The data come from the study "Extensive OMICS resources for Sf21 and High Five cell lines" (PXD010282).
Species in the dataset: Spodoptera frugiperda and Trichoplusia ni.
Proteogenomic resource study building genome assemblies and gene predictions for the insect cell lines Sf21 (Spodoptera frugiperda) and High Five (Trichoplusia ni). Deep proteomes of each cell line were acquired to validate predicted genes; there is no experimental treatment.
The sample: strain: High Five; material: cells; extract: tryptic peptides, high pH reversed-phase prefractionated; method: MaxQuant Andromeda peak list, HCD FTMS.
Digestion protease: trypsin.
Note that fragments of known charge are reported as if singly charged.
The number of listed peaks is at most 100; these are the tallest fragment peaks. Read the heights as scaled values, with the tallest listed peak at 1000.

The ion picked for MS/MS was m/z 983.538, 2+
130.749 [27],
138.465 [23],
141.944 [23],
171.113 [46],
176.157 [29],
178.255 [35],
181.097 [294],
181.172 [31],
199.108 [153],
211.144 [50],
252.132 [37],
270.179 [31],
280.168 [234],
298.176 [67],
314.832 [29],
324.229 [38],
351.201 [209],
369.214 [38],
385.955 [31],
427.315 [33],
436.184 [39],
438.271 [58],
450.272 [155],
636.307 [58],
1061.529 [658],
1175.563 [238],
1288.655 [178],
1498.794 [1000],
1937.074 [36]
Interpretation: VAPTVPILNPQTVSLC[Carbamidomethyl]EK
ID confidence: good, 90%
PTMs: carbamidomethylation on C16; Formula: C87H148N22O27S; Monoisotopic mass: 1965.0605 Da; Cleavages seen: 8 of 17; Protein: Lariat debranching enzyme isoform X1 (LOC113501358, A0A7E5WC40); Residues: 347-364; Species: Trichoplusia ni; Precursor neutral mass: 1965.061 Da; Residues whose order the peaks leave open: V1-A2, P3-T4, P6-I7, P10-V13, S14-L15, C16-K18
Fragment assignments: 171.11 -> b2 | 181.10 -> int PT-H2O | 199.11 -> int PT | 211.14 -> int PI | 280.17 -> int PTV-H2O | 298.18 -> int PTV | 324.23 -> int PIL | 351.20 -> b4-H2O | 369.21 -> b4 | 436.18 -> y3 | 438.27 -> int PILN | 450.27 -> b5-H2O | 636.31 -> y5 | 1061.53 -> y9 | 1175.56 -> y10 | 1288.66 -> y11 | 1498.79 -> y13